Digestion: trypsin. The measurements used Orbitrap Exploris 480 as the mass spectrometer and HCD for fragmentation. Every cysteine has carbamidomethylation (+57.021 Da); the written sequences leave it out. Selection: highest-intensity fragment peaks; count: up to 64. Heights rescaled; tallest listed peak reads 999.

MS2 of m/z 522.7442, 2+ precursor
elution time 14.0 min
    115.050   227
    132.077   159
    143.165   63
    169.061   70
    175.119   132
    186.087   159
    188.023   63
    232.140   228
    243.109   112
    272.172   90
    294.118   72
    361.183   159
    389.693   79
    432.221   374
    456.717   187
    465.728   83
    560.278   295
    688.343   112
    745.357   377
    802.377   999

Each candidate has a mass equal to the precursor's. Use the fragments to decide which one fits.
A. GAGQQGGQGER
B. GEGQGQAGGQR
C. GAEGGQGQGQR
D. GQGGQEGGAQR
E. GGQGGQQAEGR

The answer is E. How many b and y ions match? 3 for A, 1 for B, 1 for C, 5 for D and 10 for E.

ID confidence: confident
Fragment ions: y1 at 175.119, y2 at 232.140, y3 at 361.183, y4 at 432.221, y5 at 560.278, y6 at 688.343, y7 at 745.357, y8 at 802.377, b2 at 115.050, b3 at 243.109, y9-H2O²⁺ at 456.717, int GQ at 186.087